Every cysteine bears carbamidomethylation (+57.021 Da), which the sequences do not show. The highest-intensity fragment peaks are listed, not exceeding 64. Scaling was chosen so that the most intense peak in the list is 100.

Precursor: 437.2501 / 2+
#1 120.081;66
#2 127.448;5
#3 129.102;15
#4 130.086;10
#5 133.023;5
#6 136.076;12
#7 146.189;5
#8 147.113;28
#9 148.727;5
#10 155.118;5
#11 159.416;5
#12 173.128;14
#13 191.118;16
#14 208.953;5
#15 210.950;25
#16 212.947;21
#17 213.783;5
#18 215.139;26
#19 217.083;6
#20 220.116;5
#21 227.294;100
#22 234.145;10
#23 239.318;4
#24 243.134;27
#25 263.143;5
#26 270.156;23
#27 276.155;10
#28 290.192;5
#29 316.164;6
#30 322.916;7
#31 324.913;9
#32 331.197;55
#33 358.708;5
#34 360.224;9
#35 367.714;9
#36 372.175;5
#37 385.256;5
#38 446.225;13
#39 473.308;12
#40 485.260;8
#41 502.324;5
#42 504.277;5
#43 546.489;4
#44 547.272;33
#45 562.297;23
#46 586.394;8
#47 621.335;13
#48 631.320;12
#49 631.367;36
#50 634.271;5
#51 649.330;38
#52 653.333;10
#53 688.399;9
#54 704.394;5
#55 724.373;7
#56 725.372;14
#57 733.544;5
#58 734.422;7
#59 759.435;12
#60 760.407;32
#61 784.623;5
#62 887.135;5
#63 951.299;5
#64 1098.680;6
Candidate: LEEIIEK
Estimated confidence: 90%
Could also be: IEELIEK 5%; LEELLEK 5%
I/L variants: identical fragment masses.
Chemical formula: C39H68N8O14
Share of listed intensity explained: 22%
Residues whose order the peaks leave open: none
Ion assignments under the best match:
147.113 → y1
276.155 → y2
502.324 → y4
631.367 → y5
760.407 → y6
243.134 → b2
372.175 → b3
485.260 → b4
129.102 → y1-H2O
130.086 → y1-NH3
215.139 → a2

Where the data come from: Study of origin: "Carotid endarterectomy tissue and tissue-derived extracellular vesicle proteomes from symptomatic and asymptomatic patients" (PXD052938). The sample was obtained from Homo sapiens. Enzymatic digestion was performed using trypsin. Instrument: Orbitrap Exploris 480 (fragmentation by HCD).